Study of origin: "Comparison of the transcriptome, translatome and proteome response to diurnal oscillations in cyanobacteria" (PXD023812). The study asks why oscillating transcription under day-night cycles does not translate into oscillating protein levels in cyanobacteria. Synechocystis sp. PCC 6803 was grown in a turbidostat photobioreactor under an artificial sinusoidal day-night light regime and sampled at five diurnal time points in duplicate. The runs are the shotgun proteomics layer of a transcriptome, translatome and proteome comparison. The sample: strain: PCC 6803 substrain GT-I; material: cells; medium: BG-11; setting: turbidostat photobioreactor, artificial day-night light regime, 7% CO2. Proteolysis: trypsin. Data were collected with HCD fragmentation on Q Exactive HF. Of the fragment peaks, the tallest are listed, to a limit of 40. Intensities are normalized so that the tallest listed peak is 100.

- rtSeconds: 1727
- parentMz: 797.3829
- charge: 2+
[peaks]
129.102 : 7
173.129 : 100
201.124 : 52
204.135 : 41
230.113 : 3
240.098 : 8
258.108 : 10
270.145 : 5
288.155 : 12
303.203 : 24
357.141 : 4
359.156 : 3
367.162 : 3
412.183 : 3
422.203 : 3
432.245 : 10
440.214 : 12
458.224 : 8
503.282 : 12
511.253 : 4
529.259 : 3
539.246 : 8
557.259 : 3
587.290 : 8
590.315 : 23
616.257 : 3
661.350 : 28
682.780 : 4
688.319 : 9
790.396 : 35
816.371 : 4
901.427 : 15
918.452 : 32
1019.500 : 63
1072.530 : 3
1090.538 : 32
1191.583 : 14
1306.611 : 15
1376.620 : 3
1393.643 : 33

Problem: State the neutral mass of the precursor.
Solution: From (m/z − 1.00728) × 2 we get 1592.751 Da.

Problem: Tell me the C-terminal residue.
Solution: Lysine, symbol K.

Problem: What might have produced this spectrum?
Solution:
- SLSS(+27.99)TATQEASAEVGK (confidence 90%)

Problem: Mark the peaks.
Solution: 129.102 is y1-H2O; 173.129 is a2; 201.124 is b2; 204.135 is y2; 230.113 is internal TQ; 240.098 is internal QE-H2O; 258.108 is internal QE; 270.145 is b3-H2O; 288.155 is b3; 303.203 is y3; 359.156 is internal TQE; 432.245 is y4; 503.282 is y5; 557.259 is b6-H2O; 587.290 is y12-H2O++; 590.315 is y6; 661.350 is y7; 688.319 is y14-H2O++; 790.396 is y8; 901.427 is y9-NH3; 918.452 is y9; 1019.500 is y10; 1072.530 is y11-H2O; 1090.538 is y11; 1191.583 is y12; 1306.611 is y13; 1376.620 is y14-NH3; 1393.643 is y14

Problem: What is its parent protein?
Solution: Large ribosomal subunit protein uL18 (rplR, P73305), residues 64 to 79.